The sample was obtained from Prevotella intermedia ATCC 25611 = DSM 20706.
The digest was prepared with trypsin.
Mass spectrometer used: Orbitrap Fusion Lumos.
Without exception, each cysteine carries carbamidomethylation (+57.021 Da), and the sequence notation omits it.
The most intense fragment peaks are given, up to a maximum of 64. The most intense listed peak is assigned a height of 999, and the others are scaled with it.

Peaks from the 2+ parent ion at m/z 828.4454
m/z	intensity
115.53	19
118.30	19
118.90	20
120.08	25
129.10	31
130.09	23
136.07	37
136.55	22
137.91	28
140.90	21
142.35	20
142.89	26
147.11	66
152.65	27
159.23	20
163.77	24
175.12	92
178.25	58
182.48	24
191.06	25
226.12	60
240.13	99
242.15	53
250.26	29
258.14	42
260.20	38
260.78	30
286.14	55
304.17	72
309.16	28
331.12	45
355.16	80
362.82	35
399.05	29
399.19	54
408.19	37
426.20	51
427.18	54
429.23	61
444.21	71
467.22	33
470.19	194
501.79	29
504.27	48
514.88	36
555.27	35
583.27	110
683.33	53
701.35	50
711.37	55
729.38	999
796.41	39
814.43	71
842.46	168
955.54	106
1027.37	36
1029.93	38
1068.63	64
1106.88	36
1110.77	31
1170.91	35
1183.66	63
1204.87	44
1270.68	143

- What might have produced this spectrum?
  GSIQSDILIPQEDLK
Probability correct: 0.99

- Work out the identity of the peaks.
  y1: 147.11
y2: 260.20
y4: 504.27
y6: 729.38
y7: 842.46
y8: 955.54
y9: 1068.63
y10: 1183.66
y11: 1270.68
b3: 258.14
b7: 701.35
b8: 814.43
y1-H2O: 129.10
y1-NH3: 130.09
y6-H2O: 711.37
b3-H2O: 240.13
b7-H2O: 683.33
b8-H2O: 796.41
internal PQ: 226.12
internal IQ: 242.15
internal QSD: 331.12
internal PQE: 355.16
internal SDIL: 429.23
internal IQSD: 444.21
internal PQED: 470.19
internal PQEDL: 583.27

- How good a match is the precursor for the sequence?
  The error is -0.9 ppm relative to the theoretical m/z of 828.4462.

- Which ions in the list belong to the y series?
  y1, y2, y4, y6, y7, y8, y9, y10 and y11.

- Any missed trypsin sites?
  No.